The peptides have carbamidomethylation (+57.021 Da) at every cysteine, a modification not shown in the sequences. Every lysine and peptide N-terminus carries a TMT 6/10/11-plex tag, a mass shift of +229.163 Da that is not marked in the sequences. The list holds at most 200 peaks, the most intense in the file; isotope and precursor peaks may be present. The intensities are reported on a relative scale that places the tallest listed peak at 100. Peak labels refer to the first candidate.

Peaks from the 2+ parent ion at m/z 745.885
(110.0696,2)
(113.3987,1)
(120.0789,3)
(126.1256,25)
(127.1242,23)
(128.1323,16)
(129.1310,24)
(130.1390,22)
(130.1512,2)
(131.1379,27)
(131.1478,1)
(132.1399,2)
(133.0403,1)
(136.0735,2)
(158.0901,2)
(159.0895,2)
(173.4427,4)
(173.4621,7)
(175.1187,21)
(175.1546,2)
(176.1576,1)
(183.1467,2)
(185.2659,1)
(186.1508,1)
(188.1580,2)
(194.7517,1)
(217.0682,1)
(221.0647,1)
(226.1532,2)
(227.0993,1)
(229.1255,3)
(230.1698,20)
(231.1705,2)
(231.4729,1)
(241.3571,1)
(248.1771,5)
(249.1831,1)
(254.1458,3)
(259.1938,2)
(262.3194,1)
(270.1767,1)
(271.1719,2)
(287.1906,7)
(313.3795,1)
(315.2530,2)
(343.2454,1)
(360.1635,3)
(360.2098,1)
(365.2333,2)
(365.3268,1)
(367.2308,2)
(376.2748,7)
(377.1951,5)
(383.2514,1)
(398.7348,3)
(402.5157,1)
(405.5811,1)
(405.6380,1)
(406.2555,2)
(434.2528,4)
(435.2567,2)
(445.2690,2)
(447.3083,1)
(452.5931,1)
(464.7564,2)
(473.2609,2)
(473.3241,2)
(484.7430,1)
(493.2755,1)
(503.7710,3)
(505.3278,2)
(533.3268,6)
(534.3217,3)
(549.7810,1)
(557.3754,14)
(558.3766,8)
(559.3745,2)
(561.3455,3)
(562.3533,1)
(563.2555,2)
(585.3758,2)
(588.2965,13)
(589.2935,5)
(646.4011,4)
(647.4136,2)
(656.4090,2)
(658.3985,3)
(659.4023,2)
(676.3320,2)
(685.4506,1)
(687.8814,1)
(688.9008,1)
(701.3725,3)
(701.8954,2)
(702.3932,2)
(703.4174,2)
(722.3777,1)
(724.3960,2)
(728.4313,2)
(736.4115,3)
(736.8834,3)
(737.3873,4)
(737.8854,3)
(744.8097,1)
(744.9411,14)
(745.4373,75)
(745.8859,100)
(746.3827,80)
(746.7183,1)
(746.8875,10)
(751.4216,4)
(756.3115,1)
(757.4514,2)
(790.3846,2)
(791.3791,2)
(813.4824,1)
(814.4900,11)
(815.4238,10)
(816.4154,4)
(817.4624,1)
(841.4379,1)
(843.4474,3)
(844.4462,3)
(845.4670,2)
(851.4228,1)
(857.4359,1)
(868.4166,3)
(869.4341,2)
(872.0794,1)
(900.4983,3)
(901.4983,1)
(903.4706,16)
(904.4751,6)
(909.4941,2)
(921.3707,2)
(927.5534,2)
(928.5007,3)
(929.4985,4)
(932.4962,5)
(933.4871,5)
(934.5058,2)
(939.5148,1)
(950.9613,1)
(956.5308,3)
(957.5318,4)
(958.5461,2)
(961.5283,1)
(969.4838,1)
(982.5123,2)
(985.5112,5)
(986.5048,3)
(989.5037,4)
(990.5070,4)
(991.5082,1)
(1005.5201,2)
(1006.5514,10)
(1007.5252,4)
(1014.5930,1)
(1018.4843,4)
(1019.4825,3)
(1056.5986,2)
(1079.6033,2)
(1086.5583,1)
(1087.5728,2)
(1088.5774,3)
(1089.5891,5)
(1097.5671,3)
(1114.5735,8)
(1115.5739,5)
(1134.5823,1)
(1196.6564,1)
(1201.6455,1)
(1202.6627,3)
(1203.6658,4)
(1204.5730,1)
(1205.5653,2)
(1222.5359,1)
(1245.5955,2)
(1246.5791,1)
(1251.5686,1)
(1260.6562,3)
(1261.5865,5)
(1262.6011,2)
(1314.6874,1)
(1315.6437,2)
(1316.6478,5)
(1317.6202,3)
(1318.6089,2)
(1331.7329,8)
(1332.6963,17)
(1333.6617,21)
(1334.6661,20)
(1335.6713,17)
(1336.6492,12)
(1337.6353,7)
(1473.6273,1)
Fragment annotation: y1 (175.1187); y3 (377.1951); y5 (563.2555); y6 (676.3320); y7 (790.3846); y8 (903.4706); y9 (1018.4843); y10 (1204.5730); b1 (287.1906); b2 (473.2609); b3 (588.2965); b4 (701.3725); b5 (815.4238); b6 (928.5007); b7 (985.5112); b8 (1114.5735); b9 (1245.5955); b10 (1316.6478); y1-NH3 (158.0901); y2-NH3 (229.1255); y3-NH3 (360.1635); a1 (259.1938); a2 (445.2690); a7 (957.5318); parent-H2O^2+ (736.8834); parent^2+ (745.8859); imm. W (159.0895); tag ion (230.1698); reporter ion (126.1256); reporter ion (127.1242); reporter ion (128.1323); reporter ion (129.1310); reporter ion (130.1390); reporter ion (131.1379); reporter ion (131.1478); reporter ion 13C (132.1399); tag ion 13C (231.1705); parent-H2O^2+ 13C (737.3873); parent-H2O^2+ 13C2 (737.8854); parent^2+ 13C (746.3827); parent^2+ 13C2 (746.8875); y8 13C (904.4751); b6 13C (929.4985); y9 13C (1019.4825); b8 13C (1115.5739)
Interpretation: GWDLNLGEMAR [very high, 99%]
Formula: C62[13C]4H104N17[15N]O19S
Calculated mass: 1489.7550 Da
Share of listed intensity explained: 49%
Bond coverage: 10 of 10
Precursor neutral mass: 1489.755 Da

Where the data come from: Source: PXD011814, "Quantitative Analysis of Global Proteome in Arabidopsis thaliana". This one is from Arabidopsis thaliana. Protein cleavage by trypsin. The peptide ions were fragmented by HCD; the mass spectrometer was Q Exactive.